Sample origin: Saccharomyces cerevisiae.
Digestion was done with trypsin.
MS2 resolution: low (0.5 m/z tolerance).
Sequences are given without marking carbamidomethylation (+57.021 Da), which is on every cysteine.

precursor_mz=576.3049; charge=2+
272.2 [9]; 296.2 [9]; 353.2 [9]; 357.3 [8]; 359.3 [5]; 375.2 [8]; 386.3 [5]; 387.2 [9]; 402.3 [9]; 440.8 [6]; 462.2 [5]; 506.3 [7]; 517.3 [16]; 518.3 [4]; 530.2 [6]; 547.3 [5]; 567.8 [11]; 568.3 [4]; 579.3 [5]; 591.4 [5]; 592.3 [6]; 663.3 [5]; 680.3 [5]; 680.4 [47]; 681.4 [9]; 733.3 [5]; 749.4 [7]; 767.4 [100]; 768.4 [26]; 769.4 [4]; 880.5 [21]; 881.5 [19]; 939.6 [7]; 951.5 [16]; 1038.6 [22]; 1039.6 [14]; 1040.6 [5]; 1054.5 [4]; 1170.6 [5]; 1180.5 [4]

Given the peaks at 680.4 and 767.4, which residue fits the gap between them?
Difference 87.0, in line with serine (S) (residue mass 87.0).

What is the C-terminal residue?
Arginine (R)

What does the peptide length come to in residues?
Residue count: 10.

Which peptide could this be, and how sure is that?
LSALSYDNLR
ID confidence: almost certain, 99%
Close rivals: none found

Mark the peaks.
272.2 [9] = b3; 296.2 [9] = ?; 353.2 [9] = ?; 357.3 [8] = a4; 359.3 [5] = ?; 375.2 [8] = y6-H2O^2+; 386.3 [5] = ?; 387.2 [9] = ?; 402.3 [9] = y3; 440.8 [6] = y7^2+; 462.2 [5] = ?; 506.3 [7] = ?; 517.3 [16] = y4; 518.3 [4] = y4 13C; 530.2 [6] = ?; 547.3 [5] = ?; 567.8 [11] = ?; 568.3 [4] = ?; 579.3 [5] = ?; 591.4 [5] = ?; 592.3 [6] = ?; 663.3 [5] = y5-NH3; 680.3 [5] = ?; 680.4 [47] = y5; 681.4 [9] = y5 13C; 733.3 [5] = b7-NH3; 749.4 [7] = y6-H2O; 767.4 [100] = y6; 768.4 [26] = y6 13C; 769.4 [4] = ?; 880.5 [21] = y7; 881.5 [19] = ?; 939.6 [7] = ?; 951.5 [16] = y8; 1038.6 [22] = y9; 1039.6 [14] = y9 13C; 1040.6 [5] = ?; 1054.5 [4] = ?; 1170.6 [5] = ?; 1180.5 [4] = ?

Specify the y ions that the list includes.
y3, y4, y5, y6, y7, y8 and y9.

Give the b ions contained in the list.
b3.

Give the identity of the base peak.
The peak at m/z 767.4 is y6: the last 6 residues (SYDNLR), charge 1+.